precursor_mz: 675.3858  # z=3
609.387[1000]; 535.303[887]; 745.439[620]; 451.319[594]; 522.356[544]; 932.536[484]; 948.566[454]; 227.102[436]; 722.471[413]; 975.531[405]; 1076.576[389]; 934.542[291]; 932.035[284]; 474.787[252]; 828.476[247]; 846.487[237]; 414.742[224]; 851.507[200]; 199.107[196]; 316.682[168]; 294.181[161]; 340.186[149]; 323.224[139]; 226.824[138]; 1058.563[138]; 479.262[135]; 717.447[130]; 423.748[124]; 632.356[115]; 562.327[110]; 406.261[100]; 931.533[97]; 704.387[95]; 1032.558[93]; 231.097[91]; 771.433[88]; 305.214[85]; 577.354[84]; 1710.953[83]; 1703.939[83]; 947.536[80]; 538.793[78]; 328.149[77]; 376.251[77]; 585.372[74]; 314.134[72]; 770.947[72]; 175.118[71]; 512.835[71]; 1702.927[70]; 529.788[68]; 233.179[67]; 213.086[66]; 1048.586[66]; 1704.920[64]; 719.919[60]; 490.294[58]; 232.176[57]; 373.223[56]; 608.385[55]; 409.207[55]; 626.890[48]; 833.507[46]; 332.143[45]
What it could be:
1. (tmtpro)-TEPLTETPELSAK(tmtpro) - 99%
Molecular formula: C77[13C]14H152N16[15N]4O30 | Mass error: +1.1 ppm | Matched intensity: 68% | Cleavages seen: 12 of 12 | Measured neutral mass: 2023.136 Da | Residues whose order the peaks leave open: none
Assignments:
| m/z | ion |
|---|---|
| 199.107 | internal TP |
| 213.086 | internal TE-H2O |
| 227.102 | internal EP |
| 231.097 | internal TE |
| 305.214 | whole tag |
| 314.134 | internal TET-H2O |
| 328.149 | internal ETP |
| 332.143 | internal TET |
| 340.186 | internal EPL |
| 406.261 | b(1) |
| 451.319 | y(1) |
| 474.787 | y(6)(2+) |
| 522.356 | y(2) |
| 535.303 | b(2) |
| 609.387 | y(3) |
| 632.356 | b(3) |
| 717.447 | a(4) |
| 722.471 | y(4) |
| 745.439 | b(4) |
| 828.476 | b(5)-H2O |
| 833.507 | y(5)-H2O |
| 846.487 | b(5) |
| 851.507 | y(5) |
| 931.533 | y(6)-NH3 |
| 947.536 | a(6) |
| 948.566 | y(6) |
| 975.531 | b(6) |
| 1048.586 | a(7) |
| 1058.563 | b(7)-H2O |
| 1076.576 | b(7) |

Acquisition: Protease: trypsin. Acquired on Orbitrap Fusion Lumos.